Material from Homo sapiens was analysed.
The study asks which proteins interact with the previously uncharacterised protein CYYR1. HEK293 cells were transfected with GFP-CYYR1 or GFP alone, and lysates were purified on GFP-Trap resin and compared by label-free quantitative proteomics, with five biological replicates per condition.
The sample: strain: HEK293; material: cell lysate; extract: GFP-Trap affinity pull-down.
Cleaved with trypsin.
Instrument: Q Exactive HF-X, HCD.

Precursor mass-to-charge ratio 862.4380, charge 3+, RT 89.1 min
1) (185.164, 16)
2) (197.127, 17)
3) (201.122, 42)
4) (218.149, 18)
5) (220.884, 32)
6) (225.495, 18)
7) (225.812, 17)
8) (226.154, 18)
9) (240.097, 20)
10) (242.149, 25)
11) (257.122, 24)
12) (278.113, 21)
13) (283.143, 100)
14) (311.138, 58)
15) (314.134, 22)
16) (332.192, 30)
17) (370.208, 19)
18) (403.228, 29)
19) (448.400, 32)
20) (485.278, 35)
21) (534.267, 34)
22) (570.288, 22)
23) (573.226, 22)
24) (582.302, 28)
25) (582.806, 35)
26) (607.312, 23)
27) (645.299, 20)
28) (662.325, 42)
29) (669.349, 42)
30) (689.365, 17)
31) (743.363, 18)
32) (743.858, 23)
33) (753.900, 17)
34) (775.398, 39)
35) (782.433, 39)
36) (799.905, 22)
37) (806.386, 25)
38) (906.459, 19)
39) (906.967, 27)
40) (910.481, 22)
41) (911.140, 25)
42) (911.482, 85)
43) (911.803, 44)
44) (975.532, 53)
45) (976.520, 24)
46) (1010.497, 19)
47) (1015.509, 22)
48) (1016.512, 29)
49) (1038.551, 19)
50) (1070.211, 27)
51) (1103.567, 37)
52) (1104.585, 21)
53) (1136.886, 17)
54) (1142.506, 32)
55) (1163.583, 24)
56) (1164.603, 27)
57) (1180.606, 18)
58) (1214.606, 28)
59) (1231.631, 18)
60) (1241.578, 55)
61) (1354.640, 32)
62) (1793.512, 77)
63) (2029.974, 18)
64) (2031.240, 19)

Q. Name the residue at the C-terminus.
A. The residue is lysine (K).

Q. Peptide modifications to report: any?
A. No, there is none to report.

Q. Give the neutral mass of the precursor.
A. The m/z less the proton mass (1.00728), all multiplied by 3, is 2584.292 Da.

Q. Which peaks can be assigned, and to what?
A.
* 218.149 = y(2)
* 332.192 = y(3)
* 403.228 = y(4)
* 534.267 = y(5)
* 662.325 = y(6)
* 775.398 = y(7)
* 975.532 = y(9)
* 1103.567 = y(10)
* 1231.631 = y(11)
* 311.138 = b(2)
* 573.226 = b(4)
* 1142.506 = b(9)
* 1241.578 = b(10)
* 1354.640 = b(11)
* 201.122 = y(2)-NH3
* 645.299 = y(6)-NH3
* 1214.606 = y(11)-NH3
* 607.312 = y(11)-H2O 2+
* 283.143 = a(2)
* 257.122 = internal-ANA
* 370.208 = internal-LQQ
* 570.288 = internal-PKQTD
* 669.349 = internal-PKQTDV

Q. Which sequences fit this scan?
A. FYFDPKQTDVLQQLSIQMANAK
Est. probability: 99%

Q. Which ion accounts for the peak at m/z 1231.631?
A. m/z 1231.631 is due to y(11), that is, the last 11 residues (QQLSIQMANAK), charge 1+.